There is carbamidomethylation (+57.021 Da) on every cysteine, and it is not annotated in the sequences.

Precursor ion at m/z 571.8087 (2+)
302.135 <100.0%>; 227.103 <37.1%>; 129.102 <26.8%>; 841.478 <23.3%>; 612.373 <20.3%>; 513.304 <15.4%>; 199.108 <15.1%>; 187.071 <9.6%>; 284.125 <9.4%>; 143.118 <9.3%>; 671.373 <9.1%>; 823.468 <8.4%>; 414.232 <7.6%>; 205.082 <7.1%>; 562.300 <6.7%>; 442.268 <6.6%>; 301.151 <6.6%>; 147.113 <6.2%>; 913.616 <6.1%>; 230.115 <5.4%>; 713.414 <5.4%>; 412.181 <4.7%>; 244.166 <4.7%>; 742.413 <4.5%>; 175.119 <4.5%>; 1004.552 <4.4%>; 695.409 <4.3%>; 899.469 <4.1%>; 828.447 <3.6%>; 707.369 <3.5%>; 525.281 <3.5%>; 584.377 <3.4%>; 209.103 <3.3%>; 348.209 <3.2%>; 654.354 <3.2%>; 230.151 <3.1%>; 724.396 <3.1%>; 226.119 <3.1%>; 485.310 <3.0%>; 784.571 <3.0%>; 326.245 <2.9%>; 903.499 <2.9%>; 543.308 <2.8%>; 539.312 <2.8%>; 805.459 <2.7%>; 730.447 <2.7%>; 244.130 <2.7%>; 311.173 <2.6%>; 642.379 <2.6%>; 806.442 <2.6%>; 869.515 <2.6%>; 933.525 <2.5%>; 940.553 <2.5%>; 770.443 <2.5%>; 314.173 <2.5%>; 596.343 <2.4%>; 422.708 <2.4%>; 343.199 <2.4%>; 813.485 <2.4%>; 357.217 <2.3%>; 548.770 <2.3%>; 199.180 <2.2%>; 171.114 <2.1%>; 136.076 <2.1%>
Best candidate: GIKDVVTQPQ[+0.9840]G
Conf.: 0.98
Modified residues: deamidation on Q10
Elemental formula: C49H83N13O18
Calculated mass: 1141.5979 Da
Error: +4.3 ppm
Share of listed intensity explained: 68%
Cleavages seen: 7 of 10
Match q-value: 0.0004
Precursor neutral mass: 1141.603 Da
Residues the ladder does not order: G1-I2, K3-D4, Q10-G11
Fragment assignments:
302.135 <100.0%> <y3>; 227.103 <37.1%> <internal PQ[+0.9840]>; 129.102 <26.8%> <n/a>; 841.478 <23.3%> <b8>; 612.373 <20.3%> <b6>; 513.304 <15.4%> <b5>; 199.108 <15.1%> <internal PQ[+0.9840]-CO>; 187.071 <9.6%> <y2-H2O>; 284.125 <9.4%> <y3-H2O>; 143.118 <9.3%> <a2>; 671.373 <9.1%> <n/a>; 823.468 <8.4%> <b8-H2O>; 414.232 <7.6%> <b4>; 205.082 <7.1%> <y2>; 562.300 <6.7%> <n/a>; 442.268 <6.6%> <internal KDVV>; 301.151 <6.6%> <n/a>; 147.113 <6.2%> <n/a>; 913.616 <6.1%> <n/a>; 230.115 <5.4%> <internal TQ>; 713.414 <5.4%> <b7>; 412.181 <4.7%> <y4-H2O>; 244.166 <4.7%> <n/a>; 742.413 <4.5%> <n/a>; 175.119 <4.5%> <n/a>; 1004.552 <4.4%> <n/a>; 695.409 <4.3%> <b7-H2O>; 899.469 <4.1%> <n/a>; 828.447 <3.6%> <n/a>; 707.369 <3.5%> <n/a>; 525.281 <3.5%> <b10-H2O++>; 584.377 <3.4%> <a6>; 209.103 <3.3%> <n/a>; 348.209 <3.2%> <b7-H2O++>; 654.354 <3.2%> <n/a>; 230.151 <3.1%> <n/a>; 724.396 <3.1%> <n/a>; 226.119 <3.1%> <internal QP>; 485.310 <3.0%> <a5>; 784.571 <3.0%> <n/a>; 326.245 <2.9%> <n/a>; 903.499 <2.9%> <n/a>; 543.308 <2.8%> <n/a>; 539.312 <2.8%> <n/a>; 805.459 <2.7%> <n/a>; 730.447 <2.7%> <n/a>; 244.130 <2.7%> <internal KD>; 311.173 <2.6%> <n/a>; 642.379 <2.6%> <n/a>; 806.442 <2.6%> <n/a>; 869.515 <2.6%> <n/a>; 933.525 <2.5%> <n/a>; 940.553 <2.5%> <n/a>; 770.443 <2.5%> <n/a>; 314.173 <2.5%> <internal DVV>; 596.343 <2.4%> <n/a>; 422.708 <2.4%> <n/a>; 343.199 <2.4%> <internal KDV>; 813.485 <2.4%> <a8>; 357.217 <2.3%> <b7++>; 548.770 <2.3%> <n/a>; 199.180 <2.2%> <n/a>; 171.114 <2.1%> <b2>; 136.076 <2.1%> <n/a>

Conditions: Proteolysis: trypsin. Fragmentation: HCD; instrument: LTQ Orbitrap Elite.